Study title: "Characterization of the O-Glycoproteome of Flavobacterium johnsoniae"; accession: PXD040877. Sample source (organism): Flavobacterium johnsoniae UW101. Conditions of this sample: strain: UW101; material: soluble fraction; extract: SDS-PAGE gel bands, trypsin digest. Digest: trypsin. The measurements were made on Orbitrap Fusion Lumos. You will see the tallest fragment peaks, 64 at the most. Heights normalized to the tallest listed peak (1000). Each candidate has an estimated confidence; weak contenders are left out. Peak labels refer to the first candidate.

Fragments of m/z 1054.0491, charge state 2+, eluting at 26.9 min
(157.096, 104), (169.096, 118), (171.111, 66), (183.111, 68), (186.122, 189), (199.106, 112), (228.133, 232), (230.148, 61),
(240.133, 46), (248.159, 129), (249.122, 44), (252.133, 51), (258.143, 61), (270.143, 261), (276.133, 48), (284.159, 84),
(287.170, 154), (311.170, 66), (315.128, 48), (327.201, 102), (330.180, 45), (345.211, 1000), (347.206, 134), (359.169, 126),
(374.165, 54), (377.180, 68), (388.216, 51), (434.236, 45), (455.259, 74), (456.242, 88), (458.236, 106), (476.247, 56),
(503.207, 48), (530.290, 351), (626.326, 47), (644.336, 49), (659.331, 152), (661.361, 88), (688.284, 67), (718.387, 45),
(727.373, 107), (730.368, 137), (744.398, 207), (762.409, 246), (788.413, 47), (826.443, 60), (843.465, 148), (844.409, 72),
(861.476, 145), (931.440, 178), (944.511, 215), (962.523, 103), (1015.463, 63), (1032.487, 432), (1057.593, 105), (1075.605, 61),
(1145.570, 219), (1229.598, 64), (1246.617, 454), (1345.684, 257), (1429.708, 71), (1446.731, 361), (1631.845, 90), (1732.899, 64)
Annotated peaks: {"y2+ +TK": 248.159, "y3+ +P": 345.211, "y5+ +GQ": 530.290, "y6+ +E": 659.331, "y7+ +A": 730.368, "y8+ +N": 844.409, "y9+ +S": 931.440, "y10+ +T": 1032.487, "y11+ +I": 1145.570, "y12+ +T": 1246.617, "y13+ +V": 1345.684, "y14+ +T": 1446.731, "y15+ +K(+57.02)": 1631.845, "y16+ +T": 1732.899, "b2+ +VG": 157.096, "b3+ +A": 228.133, "b5+ +FT": 476.247, "b6+ +K(+57.02)": 661.361, "b7+ +T": 762.409, "b8+ +V": 861.476, "b9+ +T": 962.523, "b10+ +I": 1075.605, "y2-H2O+": 230.148, "y3-H2O+": 327.201, "y4-H2O+": 455.259, "y4-NH3+": 456.242, "y10-NH3+": 1015.463, "y12-NH3+": 1229.598, "y14-NH3+": 1429.708, "b5-H2O+": 458.236, "b6-NH3+": 644.336, "b7-H2O+": 744.398, "b8-H2O+": 843.465, "b9-H2O+": 944.511, "b10-H2O+": 1057.593, "internal PT-CO": 171.111, "internal PT": 199.106, "internal FT": 249.122, "internal GAF": 276.133, "internal TK(+57.02)": 287.170, "internal NAE": 315.128, "internal TSNA": 374.165, "internal GAFT": 377.180, "internal TK(+57.02)T": 388.216, "internal FTK(+57.02)": 434.236}
Match: VGAFTK(+57.02)TVTITSNAEGQPTK 0.90
Calculated monoisotopic mass: 2106.0957 Da
Precursor mass error: -5.7 ppm
Share of listed intensity explained: 81%
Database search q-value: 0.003
Source protein: DUF1573 domain-containing protein (Fjoh_1722, A5FJ62)
Position in protein: 111-130
Protein's organism: Flavobacterium johnsoniae